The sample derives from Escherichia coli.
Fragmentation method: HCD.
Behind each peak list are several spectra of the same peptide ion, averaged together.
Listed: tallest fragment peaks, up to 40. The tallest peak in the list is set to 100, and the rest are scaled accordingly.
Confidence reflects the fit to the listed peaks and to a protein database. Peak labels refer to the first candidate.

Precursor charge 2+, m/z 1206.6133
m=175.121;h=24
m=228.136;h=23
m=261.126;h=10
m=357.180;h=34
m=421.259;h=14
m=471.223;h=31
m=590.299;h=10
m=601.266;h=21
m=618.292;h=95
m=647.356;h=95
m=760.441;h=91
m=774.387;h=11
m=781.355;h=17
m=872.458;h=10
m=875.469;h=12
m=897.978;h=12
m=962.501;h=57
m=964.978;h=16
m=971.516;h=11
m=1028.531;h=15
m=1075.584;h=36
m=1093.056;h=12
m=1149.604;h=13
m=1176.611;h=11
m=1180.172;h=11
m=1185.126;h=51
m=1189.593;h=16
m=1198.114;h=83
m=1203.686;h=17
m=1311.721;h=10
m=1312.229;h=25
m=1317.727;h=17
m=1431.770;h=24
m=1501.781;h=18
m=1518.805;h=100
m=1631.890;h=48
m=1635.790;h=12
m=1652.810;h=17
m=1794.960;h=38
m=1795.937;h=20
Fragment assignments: 175.121: y1+, 228.136: b2+, 357.180: b3+, 421.259: y3+, 471.223: b4+, 590.299: a5+, 601.266: b5-NH3+, 618.292: b5+, 647.356: y5+, 760.441: y6+, 781.355: b6+, 875.469: y7+, 897.978: y15++, 962.501: y8+, 971.516: y16++, 1028.531: y17++, 1075.584: y9+, 1093.056: y18++, 1149.604: y19++, 1198.114: precursor-NH3++, 1203.686: y10+, 1317.727: y11+, 1431.770: y12+, 1501.781: y13-NH3+, 1518.805: y13+, 1631.890: y14+, 1635.790: b14-NH3+, 1652.810: b14+, 1794.960: y15+, 1795.937: y15+ 13C
Best hit: [Carbamyl]-AIENFYISNNKISDIPEFVR
Match confidence: 0.99
Chemical formula: C109H166N28O34 | Theoretical neutral mass: 2411.2121 Da | Backbone bonds with an ion: 17 of 19 | Protein: Aspartate ammonia-lyase (aspA, P0AC38) | Residues: 30-49 | Protein's organism: Escherichia coli | Order not fixed by the main ion series: P16-E17, F18-V19